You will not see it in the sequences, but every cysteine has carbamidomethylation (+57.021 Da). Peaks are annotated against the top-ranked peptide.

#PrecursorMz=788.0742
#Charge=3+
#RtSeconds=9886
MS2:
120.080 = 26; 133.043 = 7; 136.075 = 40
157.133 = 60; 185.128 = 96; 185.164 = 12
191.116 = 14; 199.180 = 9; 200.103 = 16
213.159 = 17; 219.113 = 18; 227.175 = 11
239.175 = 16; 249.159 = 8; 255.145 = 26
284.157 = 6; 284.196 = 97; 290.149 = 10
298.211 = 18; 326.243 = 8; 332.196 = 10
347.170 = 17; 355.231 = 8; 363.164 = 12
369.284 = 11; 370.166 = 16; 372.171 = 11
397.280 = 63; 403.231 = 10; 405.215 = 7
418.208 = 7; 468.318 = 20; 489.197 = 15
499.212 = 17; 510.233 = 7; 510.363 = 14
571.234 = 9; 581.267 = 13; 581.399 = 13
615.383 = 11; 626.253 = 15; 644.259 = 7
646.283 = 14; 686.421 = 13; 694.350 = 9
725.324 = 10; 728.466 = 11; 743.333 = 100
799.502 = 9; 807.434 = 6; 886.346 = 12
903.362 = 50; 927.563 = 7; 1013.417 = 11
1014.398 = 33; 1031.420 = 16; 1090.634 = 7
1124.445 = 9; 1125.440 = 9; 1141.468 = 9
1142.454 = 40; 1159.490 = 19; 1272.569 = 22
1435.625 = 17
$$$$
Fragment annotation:
| m/z | ion |
|---|---|
| 255.145 | y2 +HV |
| 370.166 | y3 +D |
| 499.212 | y4 +E |
| 646.283 | y5 +F |
| 743.333 | y6 +P |
| 372.171 | y6^2 |
| 903.362 | y7 +C |
| 1031.420 | y8 +Q |
| 1159.490 | y9 +Q |
| 1272.569 | y10 +L |
| 1435.625 | y11 +Y |
| 185.128 | b2 +AL |
| 284.196 | b3 +V |
| 397.280 | b4 +L |
| 510.363 | b5 +I |
| 581.399 | b6 +A |
| 728.466 | b7 +F |
| 799.502 | b8 +A |
| 927.563 | b9 +Q |
| 1090.634 | b10 +Y |
| 725.324 | y6-H2O |
| 363.164 | y6-H2O^2 |
| 1013.417 | y8-H2O |
| 1014.398 | y8-NH3 |
| 1141.468 | y9-H2O |
| 1142.454 | y9-NH3 |
| 571.234 | y9-H2O^2 |
| 157.133 | a2 |
| 369.284 | a4 |
| 185.164 | internal-LV-CO |
| 191.116 | internal-AF-CO |
| 199.180 | internal-LI-CO |
| 200.103 | internal-AQ |
| 213.159 | internal-LV |
| 219.113 | internal-AF |
| 227.175 | internal-LI |
| 290.149 | internal-AFA |
| 298.211 | internal-LIA |
| 326.243 | internal-LVL |
| 332.196 | internal-IAF |
| 347.170 | internal-FAQ |
| 403.231 | internal-IAFA |
| 405.215 | internal-QYL |
| 418.208 | internal-AFAQ |
| 489.197 | internal-PFED |
| 510.233 | internal-FAQY |
| 626.253 | internal-PFEDH |
| 120.080 | immonium F |
| 133.043 | immonium C(cam) |
| 136.075 | immonium Y |
Call: ALVLIAFAQYLQQCPFEDHV
ID confidence: fairly confident, 90%
Formula: C110H164N26O30S | Theoretical neutral mass: 2361.1827 Da | Mass error: +7.6 ppm | Matched intensity: 88% | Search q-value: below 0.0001 | Neutral mass: 2361.201 Da | Specificity: one end was not made by the enzyme

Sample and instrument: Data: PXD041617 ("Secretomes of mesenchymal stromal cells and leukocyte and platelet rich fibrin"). The material is from Homo sapiens. The study compares the secreted proteome of human bone marrow mesenchymal stromal cells with that of leukocyte- and platelet-rich fibrin, an established growth-factor therapy, in the context of wound healing and regeneration. Conditioned media from three donors per group were analysed by label-free quantitative proteomics, with an additional pooled sample per group. Sample details: material: L-PRF conditioned medium; extract: conditioned medium, 3 kDa ultrafiltration. Protease for the digest: trypsin. How were the spectra acquired? On LTQ Orbitrap Elite, using HCD.